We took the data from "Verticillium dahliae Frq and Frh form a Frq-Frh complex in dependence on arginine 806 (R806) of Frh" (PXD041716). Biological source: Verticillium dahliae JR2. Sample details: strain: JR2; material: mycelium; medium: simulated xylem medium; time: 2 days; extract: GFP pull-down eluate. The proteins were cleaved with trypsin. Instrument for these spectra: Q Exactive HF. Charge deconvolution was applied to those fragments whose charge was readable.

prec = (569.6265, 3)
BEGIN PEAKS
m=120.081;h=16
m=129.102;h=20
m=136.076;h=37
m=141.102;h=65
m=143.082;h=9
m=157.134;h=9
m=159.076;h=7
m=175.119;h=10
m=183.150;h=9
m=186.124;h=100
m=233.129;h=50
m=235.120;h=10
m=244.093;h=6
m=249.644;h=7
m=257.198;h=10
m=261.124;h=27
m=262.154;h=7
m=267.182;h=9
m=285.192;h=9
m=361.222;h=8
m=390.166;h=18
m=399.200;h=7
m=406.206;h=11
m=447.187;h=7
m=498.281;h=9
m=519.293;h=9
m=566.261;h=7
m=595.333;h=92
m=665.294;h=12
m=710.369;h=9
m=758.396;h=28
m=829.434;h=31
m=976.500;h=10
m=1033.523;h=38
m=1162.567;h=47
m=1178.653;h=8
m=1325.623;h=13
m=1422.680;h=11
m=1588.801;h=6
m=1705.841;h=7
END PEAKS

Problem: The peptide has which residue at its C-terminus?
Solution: R, that is, arginine.

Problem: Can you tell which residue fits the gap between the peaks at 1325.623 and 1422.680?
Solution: With a residue mass of 97.053, proline (P) matches the gap of 97.057.

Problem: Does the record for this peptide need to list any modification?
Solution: Yes, list carbamidomethylation on the N-terminus.

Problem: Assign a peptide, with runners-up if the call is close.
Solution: [+57.0215]-KVPYEGFAYPHVSR - 0.85

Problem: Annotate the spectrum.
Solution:
120.081	F immonium
136.076	Y immonium
175.119	y1
186.124	b1
233.129	int. PY-CO
235.120	int. PH
249.644	y4^2
257.198	a2
261.124	int. PY
262.154	y2
267.182	b2-H2O
285.192	b2
361.222	y3
390.166	int. PYE
447.187	int. PYEG
498.281	y4
595.333	y5
665.294	int. PYEGFA
758.396	y6
829.434	y7
976.500	y8
1033.523	y9
1162.567	y10
1325.623	y11
1422.680	y12

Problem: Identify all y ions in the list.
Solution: y1, y2, y3, y4, y5, y6, y7, y8, y9, y10, y11 and y12.